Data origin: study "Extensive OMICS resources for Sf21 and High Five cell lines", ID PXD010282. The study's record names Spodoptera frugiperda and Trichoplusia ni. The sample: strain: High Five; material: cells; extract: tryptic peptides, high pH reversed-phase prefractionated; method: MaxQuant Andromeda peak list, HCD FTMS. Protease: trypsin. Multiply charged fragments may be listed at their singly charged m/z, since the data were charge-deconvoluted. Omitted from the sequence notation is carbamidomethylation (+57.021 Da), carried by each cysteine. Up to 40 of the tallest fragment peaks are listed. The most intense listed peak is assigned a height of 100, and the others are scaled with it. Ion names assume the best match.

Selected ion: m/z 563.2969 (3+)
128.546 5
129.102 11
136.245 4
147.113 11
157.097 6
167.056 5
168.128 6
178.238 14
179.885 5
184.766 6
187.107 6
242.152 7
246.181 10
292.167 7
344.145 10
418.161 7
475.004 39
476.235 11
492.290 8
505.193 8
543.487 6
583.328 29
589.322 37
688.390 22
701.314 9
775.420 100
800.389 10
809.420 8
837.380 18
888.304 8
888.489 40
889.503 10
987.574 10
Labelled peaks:
m/z 147.113: y(1)
m/z 246.181: y(2)
m/z 476.235: y(4)
m/z 589.322: y(5)
m/z 688.390: y(6)
m/z 775.420: y(7)
m/z 888.489: y(8)
m/z 987.574: y(9)
m/z 418.161: b(4)
m/z 505.193: b(5)
m/z 701.314: b(7)
m/z 800.389: b(8)
m/z 129.102: y(1)-H2O
m/z 187.107: int SV
m/z 344.145: int LDD
Likeliest peptide: SSQDSPVVLSVLDDVK - leaning, 65%; SSQDSPVVLSVIDDVK - doubtful, 35%
The sequence fits with Ile and with Leu.
Precursor neutral mass: 1686.869 Da